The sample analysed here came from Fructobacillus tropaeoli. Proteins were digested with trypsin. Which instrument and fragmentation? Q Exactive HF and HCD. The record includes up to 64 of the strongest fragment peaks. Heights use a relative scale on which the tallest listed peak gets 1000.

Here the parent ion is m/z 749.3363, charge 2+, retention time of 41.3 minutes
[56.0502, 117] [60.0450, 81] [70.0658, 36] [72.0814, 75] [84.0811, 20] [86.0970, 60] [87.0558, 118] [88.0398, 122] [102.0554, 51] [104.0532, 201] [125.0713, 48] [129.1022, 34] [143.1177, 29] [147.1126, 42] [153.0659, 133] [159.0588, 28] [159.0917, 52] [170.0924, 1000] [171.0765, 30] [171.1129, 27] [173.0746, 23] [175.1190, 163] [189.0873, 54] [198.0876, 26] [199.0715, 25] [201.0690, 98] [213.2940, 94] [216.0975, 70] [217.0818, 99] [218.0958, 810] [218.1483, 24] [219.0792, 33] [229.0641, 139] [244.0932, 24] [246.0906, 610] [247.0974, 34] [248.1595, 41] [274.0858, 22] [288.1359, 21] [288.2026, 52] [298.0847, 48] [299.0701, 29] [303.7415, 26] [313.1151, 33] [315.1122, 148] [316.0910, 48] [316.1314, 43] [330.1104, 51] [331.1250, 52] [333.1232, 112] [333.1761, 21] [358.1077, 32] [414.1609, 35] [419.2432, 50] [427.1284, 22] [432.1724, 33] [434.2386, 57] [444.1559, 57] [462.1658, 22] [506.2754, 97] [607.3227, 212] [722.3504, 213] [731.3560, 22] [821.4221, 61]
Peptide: NMSENTVDTSMLR (confidence 99%)
Monoisotopic mass: 1496.6599 Da; Protein match: Periplasmic component/domain (HisJ) (FTRO_0080690, A0A3F3HB77); Protein positions: 269-281; Neutral mass: 1496.658 Da
Interpreted peaks: 60.0450 = imm(S) | 72.0814 = imm(V) | 86.0970 = imm(L/I) | 87.0558 = a1+ | 88.0398 = imm(D) | 102.0554 = imm(E) | 104.0532 = imm(M) | 171.0765 = internal-TS-H2O | 175.1190 = y1+ | 189.0873 = internal-TS | 198.0876 = internal-NT-H2O | 199.0715 = internal-SE-H2O | 201.0690 = internal-MS-H2O | 216.0975 = internal-NT | 217.0818 = internal-SE | 218.0958 = a2+ | 219.0792 = internal-MS | 229.0641 = b2-NH3+ | 244.0932 = internal-EN | 246.0906 = b2+ | 288.2026 = y2+ | 313.1151 = internal-SEN-H2O | 315.1122 = b3-H2O+ | 331.1250 = internal-SEN | 333.1232 = b3+ | 419.2432 = y3+ | 432.1724 = internal-SENT | 444.1559 = b4-H2O+ | 462.1658 = b4+ | 506.2754 = y4+ | 607.3227 = y5+ | 722.3504 = y6+ | 821.4221 = y7+